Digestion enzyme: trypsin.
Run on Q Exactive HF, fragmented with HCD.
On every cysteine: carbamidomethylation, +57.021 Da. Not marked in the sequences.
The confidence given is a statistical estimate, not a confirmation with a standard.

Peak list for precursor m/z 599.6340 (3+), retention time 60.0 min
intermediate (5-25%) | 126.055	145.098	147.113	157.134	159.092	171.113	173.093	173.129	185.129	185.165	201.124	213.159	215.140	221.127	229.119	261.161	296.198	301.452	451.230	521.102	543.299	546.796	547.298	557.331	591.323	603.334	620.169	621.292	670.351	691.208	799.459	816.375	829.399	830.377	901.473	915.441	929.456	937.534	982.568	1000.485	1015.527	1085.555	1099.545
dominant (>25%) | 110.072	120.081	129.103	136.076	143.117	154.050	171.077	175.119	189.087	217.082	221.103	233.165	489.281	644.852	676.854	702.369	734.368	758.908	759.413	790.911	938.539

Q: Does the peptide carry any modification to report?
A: Yes, this peptide has oxidation on M5.

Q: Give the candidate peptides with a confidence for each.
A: SELDM(+15.99)LDIRQEYLR - very high

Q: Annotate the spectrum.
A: 136.076: immonium Y, 175.119: y1, 189.087: a2, 217.082: b2, 489.281: y7^2, 546.796: y8^2, 547.298: y8^2 iso1, 603.334: y9^2, 644.852: y10-CH4SO^2, 676.854: y10^2, 702.369: y11-CH4SO^2, 734.368: y11^2, 758.908: y12-CH4SO^2, 759.413: y12-CH4SO^2 iso1, 790.911: y12^2

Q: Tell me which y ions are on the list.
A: y1, y7, y8, y9, y10, y11 and y12.

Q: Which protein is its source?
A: Annexin (anxa11b, A0A8M1PC84), residues 442 to 455.

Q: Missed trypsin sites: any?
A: Yes, 1; the enzyme did not cut after R9.